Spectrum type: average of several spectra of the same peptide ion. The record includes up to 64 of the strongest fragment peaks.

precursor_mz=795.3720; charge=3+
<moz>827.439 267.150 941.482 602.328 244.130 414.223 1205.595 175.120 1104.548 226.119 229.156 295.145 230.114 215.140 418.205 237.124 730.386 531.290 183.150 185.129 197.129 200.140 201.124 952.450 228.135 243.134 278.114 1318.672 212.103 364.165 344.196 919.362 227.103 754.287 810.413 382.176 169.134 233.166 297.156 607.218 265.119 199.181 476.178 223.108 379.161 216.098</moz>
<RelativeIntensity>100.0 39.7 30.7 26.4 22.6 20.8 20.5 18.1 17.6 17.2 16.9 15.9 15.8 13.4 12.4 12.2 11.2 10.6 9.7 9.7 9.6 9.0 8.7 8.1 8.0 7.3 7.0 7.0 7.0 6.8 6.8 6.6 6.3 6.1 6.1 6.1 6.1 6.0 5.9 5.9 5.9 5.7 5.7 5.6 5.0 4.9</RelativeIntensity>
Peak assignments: 175.120 [y(1)] | 418.205 [y(3)] | 531.290 [y(4)] | 602.328 [y(5)] | 730.386 [y(6)] | 827.439 [y(7)] | 414.223 [y(7)++] | 941.482 [y(8)] | 1104.548 [y(9)] | 1205.595 [y(10)] | 1318.672 [y(11)] | 295.145 [b(2)] | 382.176 [b(3)] | 919.362 [b(8)] | 810.413 [y(7)-NH3] | 364.165 [b(3)-H2O] | 267.150 [a(2)] | 185.129 [int AI] | 197.129 [int IT-H2O] | 200.140 [int IN-CO] | 212.103 [int NP] | 215.140 [int IT] | 226.119 [int PQ] | 228.135 [int IN] | 237.124 [int TY-CO] | 265.119 [int TY] | 278.114 [int YN] | 297.156 [int PQA] | 379.161 [int TYN]
Assignment: FFSYGDAMFITYNPQAINER
Posterior probability: 99%
Cleavages seen: 13 of 19 | From protein: S-adenosylmethionine:tRNA ribosyltransferase-isomerase (queA, P0A7F9) | Location: 334-353 | Stretches of unproven order: Y4-M8, N18-E19

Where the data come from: Sampled organism(s): Escherichia coli. Fragmentation: HCD.